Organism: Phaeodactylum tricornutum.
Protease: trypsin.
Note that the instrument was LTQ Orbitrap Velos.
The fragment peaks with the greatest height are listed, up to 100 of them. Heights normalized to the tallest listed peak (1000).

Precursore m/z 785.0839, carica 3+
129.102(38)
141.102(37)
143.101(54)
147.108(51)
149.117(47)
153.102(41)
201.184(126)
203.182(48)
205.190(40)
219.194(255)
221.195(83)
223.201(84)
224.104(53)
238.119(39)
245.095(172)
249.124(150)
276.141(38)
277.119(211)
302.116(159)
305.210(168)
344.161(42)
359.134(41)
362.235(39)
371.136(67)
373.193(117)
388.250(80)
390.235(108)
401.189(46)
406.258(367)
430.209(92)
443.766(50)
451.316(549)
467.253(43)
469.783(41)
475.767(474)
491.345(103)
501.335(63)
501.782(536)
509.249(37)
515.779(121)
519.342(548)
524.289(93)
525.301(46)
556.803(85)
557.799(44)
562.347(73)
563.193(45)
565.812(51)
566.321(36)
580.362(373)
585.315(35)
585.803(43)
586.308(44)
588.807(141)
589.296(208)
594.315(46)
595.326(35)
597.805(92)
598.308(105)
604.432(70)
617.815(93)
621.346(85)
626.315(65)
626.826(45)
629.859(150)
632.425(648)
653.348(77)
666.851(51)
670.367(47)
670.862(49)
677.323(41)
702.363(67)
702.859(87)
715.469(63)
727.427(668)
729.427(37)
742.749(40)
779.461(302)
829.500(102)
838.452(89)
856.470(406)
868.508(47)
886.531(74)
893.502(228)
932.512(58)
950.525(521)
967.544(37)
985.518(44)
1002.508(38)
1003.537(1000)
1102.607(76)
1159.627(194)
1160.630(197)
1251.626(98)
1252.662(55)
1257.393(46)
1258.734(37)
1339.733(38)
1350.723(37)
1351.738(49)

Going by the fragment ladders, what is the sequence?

Precursor neutral mass is 2352.230 Da (m/z 785.0839, charge state 3+).

y ladder (C-terminus first), start = water + proton (19.018):
y1 451.316: +432.298 = K(+304.21)
y2 580.362: +129.046 = E
y3 727.427: +147.065 = F
y4 856.470: +129.043 = E
y5 1003.537: +147.067 = F
y6 1102.607: +99.070 = V
y7 1159.627: +57.020 = G
Subtract the last y ion from the whole peptide (MH+): 1193.61 = a gap, left open

Stepping through the b ions from the N-terminus, beginning from a proton (1.007):
b1 406.258: +405.251 = T with the terminal +304.21
b2 519.342: +113.084 = L/I
b3 632.425: +113.083 = L/I
b4 779.461: +147.036 = M(+15.99)
b5 893.502: +114.041 = N
b6 950.525: +57.023 = G
b ion 1251.626: +301.101 = a gap consistent with D + W

Across the two ladders, b 950.525 to the complement of y 1159.627: 244.09 = a gap consistent with M(+15.99) + P

Putting the steps together: (itraq8)-TLLM(ox)NG(244.09 Da)GVFEFEK(itraq8). This is not a full sequence. Any L could be I.

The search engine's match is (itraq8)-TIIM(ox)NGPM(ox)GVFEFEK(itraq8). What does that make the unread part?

244.09 Da is PM(ox), whose residues add up to 244.088.
Peptide mass: 2352.232 Da (calculated).

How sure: 99%
Assigned peaks:
- int. PM(ox), 245.095
- int. FE-CO, 249.124
- int. FE, 277.119
- int. GPM(ox), 302.116
- intact tag, 305.210
- b1, 406.258
- y1, 451.316
- a2, 491.345
- b2-H2O, 501.335
- b2, 519.342
- y2-H2O, 562.347
- y2, 580.362
- a3, 604.432
- b3, 632.425
- y9^2, 702.363
- y9^2 13C, 702.859
- y3, 727.427
- b4, 779.461
- b5-CH4SO, 829.500
- y4-H2O, 838.452
- y4, 856.470
- b6-CH4SO, 886.531
- b5, 893.502
- b6-H2O, 932.512
- b6, 950.525
- y5-H2O, 985.518
- y5, 1003.537
- y6, 1102.607
- y7, 1159.627
- y7 13C, 1160.630
- b9, 1251.626